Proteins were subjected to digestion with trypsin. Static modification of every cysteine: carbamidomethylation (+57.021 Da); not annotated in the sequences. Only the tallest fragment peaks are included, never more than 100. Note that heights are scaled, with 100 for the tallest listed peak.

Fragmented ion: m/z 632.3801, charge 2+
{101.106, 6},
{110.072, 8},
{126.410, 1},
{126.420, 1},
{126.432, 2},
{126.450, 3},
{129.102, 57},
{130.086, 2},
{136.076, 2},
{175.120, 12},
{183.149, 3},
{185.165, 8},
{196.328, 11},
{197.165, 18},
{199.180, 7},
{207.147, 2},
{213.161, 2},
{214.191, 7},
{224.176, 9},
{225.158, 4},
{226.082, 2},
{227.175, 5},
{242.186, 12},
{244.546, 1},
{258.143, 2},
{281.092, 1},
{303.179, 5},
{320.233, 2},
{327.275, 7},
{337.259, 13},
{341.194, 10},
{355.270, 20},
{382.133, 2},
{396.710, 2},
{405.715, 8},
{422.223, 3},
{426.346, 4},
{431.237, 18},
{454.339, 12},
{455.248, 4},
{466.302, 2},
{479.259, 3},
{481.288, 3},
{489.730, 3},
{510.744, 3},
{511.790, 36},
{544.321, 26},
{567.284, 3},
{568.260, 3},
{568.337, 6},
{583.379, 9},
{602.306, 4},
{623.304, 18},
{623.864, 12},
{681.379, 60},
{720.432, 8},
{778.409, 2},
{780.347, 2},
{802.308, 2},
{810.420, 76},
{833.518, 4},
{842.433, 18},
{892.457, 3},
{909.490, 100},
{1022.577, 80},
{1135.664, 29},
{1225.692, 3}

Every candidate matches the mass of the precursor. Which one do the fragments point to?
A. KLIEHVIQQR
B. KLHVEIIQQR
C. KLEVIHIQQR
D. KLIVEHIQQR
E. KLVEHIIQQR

D fits best.

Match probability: 99%
Fragment assignments: 101.106 [a1], 110.072 [H immonium], 175.120 [y1], 185.165 [int. IV-CO], 199.180 [int. LI-CO], 213.161 [int. IV], 214.191 [a2], 224.176 [b2-H2O], 225.158 [b2-NH3], 227.175 [int. LI], 242.186 [b2], 303.179 [y2], 327.275 [a3], 337.259 [b3-H2O], 341.194 [y5 2+], 355.270 [b3], 396.710 [y6-H2O 2+], 405.715 [y6 2+], 426.346 [a4], 431.237 [y3], 454.339 [b4], 455.248 [y7 2+], 479.259 [int. IVEH], 481.288 [b8 2+], 511.790 [y8 2+], 544.321 [y4], 568.337 [y9 2+], 583.379 [b5], 623.864 [precursor-NH3 2+], 681.379 [y5], 720.432 [b6], 810.420 [y6], 833.518 [b7], 892.457 [y7-NH3], 909.490 [y7], 1022.577 [y8], 1135.664 [y9]